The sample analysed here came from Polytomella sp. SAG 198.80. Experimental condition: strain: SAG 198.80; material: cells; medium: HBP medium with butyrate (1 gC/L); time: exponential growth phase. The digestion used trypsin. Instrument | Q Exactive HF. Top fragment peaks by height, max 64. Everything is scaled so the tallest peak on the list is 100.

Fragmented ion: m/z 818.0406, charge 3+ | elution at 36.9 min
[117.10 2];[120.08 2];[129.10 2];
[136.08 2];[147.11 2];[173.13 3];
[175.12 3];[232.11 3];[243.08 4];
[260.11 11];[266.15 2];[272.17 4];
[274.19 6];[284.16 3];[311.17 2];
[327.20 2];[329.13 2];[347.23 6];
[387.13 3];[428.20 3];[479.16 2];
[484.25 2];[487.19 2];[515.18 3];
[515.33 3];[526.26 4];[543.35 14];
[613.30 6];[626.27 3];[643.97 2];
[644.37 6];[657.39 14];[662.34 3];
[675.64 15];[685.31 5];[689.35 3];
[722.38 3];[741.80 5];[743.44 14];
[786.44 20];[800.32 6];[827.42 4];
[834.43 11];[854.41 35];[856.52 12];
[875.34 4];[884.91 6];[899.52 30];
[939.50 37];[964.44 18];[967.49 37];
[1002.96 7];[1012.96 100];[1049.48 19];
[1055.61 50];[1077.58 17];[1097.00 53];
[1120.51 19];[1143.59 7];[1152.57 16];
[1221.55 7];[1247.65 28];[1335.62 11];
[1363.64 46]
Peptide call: VC[Carbamidomethyl]PAPC[Carbamidomethyl]EGAC[Carbamidomethyl]C[Carbamidomethyl]LGVIENPVSIK with a sodium ion in place of a proton (+21.982 Da); the site is not settled
Confidence: 0.40
Close rivals: something unlisted (confidence 0.60)
Observed mass: 2451.100 Da
Interpreted peaks:
147.11  y1
347.23  y3
543.35  y5
657.39  y6
786.44  y7
899.52  y8
1055.61  y10
964.44  y17^2
1012.96  y18^2
1097.00  y20^2
260.11  b2
428.20  b4
129.10  y1-18
232.11  a2
266.15  PAP internal
284.16  PVS internal
311.17  NPV internal
329.13  C[Carbamidomethyl]PA internal